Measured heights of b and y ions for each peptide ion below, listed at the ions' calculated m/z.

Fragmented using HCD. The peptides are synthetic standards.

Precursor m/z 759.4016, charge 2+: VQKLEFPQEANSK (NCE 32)
```text
147.113 | 6 "y1"
228.134 | 54 "b2"
234.145 | 11 "y2"
348.188 | 14 "y3"
356.229 | 10 "b3"
387.193 | 2 "y7++"
419.225 | 20 "y4"
469.313 | 26 "b4"
548.267 | 12 "y5"
598.356 | 13 "b5"
645.838 | 41 "y11++"
676.326 | 5 "y6"
709.867 | 2 "y12++"
745.424 | 11 "b6"
773.379 | 100 "y7"
920.447 | 51 "y8"
970.536 | 1 "b8"
1049.490 | 46 "y9"
1099.578 | 2 "b9"
1162.574 | 49 "y10"
1290.669 | 32 "y11"
```

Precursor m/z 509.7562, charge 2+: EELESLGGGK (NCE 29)
```text
147.113 | 3 "y1"
204.134 | 7 "y2"
259.092 | 26 "b2"
261.156 | 12 "y3"
318.177 | 53 "y4"
372.177 | 2 "b3"
380.714 | 10 "y8++"
431.261 | 23 "y5"
518.293 | 100 "y6"
647.336 | 74 "y7"
760.420 | 54 "y8"
889.463 | 3 "y9"
```

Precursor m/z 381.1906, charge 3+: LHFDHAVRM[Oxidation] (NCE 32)
```text
251.150 | 100 "b2"
315.163 | 45 "y5++"
325.656 | 18 "b5++"
361.174 | 9 "b6++"
372.677 | 20 "y6++"
398.219 | 9 "b3"
421.223 | 60 "y3"
446.211 | 25 "y7++"
492.260 | 91 "y4"
513.246 | 25 "b4"
514.740 | 18 "y8++"
629.319 | 25 "y5"
650.305 | 7 "b5"
721.342 | 5 "b6"
744.346 | 31 "y6"
891.414 | 11 "y7"
```

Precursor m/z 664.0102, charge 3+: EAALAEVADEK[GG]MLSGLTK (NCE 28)
```text
147.113 | 6 "y1"
201.087 | 23 "b2"
248.160 | 11 "y2"
272.124 | 14 "b3"
361.245 | 2 "y3"
385.208 | 6 "b4"
418.266 | 11 "y4"
456.245 | 1 "b5"
496.284 | 6 "y8++"
505.298 | 25 "y5"
560.805 | 4 "y9++"
585.288 | 2 "b6"
618.382 | 15 "y6"
653.837 | 28 "y11++"
684.356 | 2 "b7"
703.371 | 31 "y12++"
749.423 | 27 "y7"
767.893 | 38 "y13++"
803.411 | 100 "y14++"
859.953 | 24 "y15++"
895.472 | 25 "y16++"
930.990 | 2 "y17++"
991.560 | 10 "y8"
999.463 | 1 "b10"
1120.603 | 8 "y9"
1235.630 | 15 "y10"
1306.667 | 14 "y11"
1405.736 | 3 "y12"
```

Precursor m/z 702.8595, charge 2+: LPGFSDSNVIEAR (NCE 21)
```text
211.144 | 6 "b2"
246.156 | 15 "y2"
268.166 | 3 "b3"
375.199 | 3 "y3"
415.234 | 8 "b4"
488.283 | 5 "y4"
502.266 | 2 "b5"
597.791 | 2 "y11++"
617.293 | 5 "b6"
646.318 | 100 "y12++"
701.394 | 1 "y6"
788.426 | 8 "y7"
903.453 | 5 "y8"
917.436 | 3 "b9"
990.485 | 21 "y9"
1030.520 | 5 "b10"
1159.563 | 9 "b11"
1194.575 | 14 "y11"
1291.628 | 1 "y12"
```

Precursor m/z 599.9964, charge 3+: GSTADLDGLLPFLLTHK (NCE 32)
```text
145.061 | 5 "b2"
147.113 | 3 "y1"
246.108 | 2 "b3"
284.172 | 8 "y2"
317.146 | 1 "b4"
385.219 | 11 "y3"
428.258 | 45 "y7++"
484.800 | 6 "y8++"
498.303 | 10 "y4"
569.853 | 2 "y10++"
611.388 | 13 "y5"
627.366 | 5 "y11++"
683.908 | 2 "y12++"
717.305 | 1 "b8"
741.422 | 5 "y13++"
758.456 | 11 "y6"
776.940 | 3 "y14++"
830.389 | 2 "b9"
855.509 | 100 "y7"
968.593 | 16 "y8"
1081.677 | 2 "y9"
1138.698 | 5 "y10"
1253.725 | 5 "y11"
```

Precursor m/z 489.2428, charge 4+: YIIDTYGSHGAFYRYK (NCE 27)
```text
147.113 | 2 "y1"
277.155 | 28 "b2"
310.176 | 1 "y2"
347.847 | 1 "y8+++"
395.865 | 1 "y10+++"
450.219 | 3 "y11+++"
452.737 | 2 "y7++"
466.277 | 1 "y3"
483.902 | 5 "y12+++"
521.267 | 8 "y8++"
522.244 | 5 "y13+++"
554.259 | 14 "b10++"
559.939 | 11 "y14+++"
564.783 | 4 "y9++"
593.294 | 42 "y10++"
606.313 | 1 "b5"
629.341 | 3 "y4"
674.825 | 41 "y11++"
725.349 | 78 "y12++"
776.409 | 4 "y5"
782.863 | 100 "y13++"
839.405 | 5 "y14++"
847.446 | 2 "y6"
904.468 | 6 "y7"
1041.526 | 1 "y8"
```

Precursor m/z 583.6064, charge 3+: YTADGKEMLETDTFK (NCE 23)
```text
147.113 | 2 "y1"
265.118 | 22 "b2"
395.229 | 2 "y3"
611.304 | 7 "y5"
649.818 | 12 "y11++"
707.332 | 14 "y12++"
740.346 | 9 "y6"
742.851 | 100 "y13++"
765.341 | 1 "b7"
793.374 | 34 "y14++"
853.430 | 5 "y7"
896.382 | 2 "b8"
984.471 | 3 "y8"
1113.513 | 1 "y9"
```

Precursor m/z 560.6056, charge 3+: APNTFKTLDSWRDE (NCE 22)
```text
169.097 | 25 "b2"
346.654 | 7 "y5++"
384.188 | 7 "b4"
404.167 | 4 "y6++"
419.188 | 4 "y3"
437.245 | 11 "b8++"
494.759 | 21 "b9++"
531.256 | 36 "b5"
575.280 | 7 "y9++"
605.268 | 11 "y4"
648.815 | 25 "y10++"
659.351 | 4 "b6"
692.300 | 21 "y5"
699.338 | 32 "y11++"
756.360 | 100 "y12++"
804.886 | 18 "y13++"
807.327 | 25 "y6"
```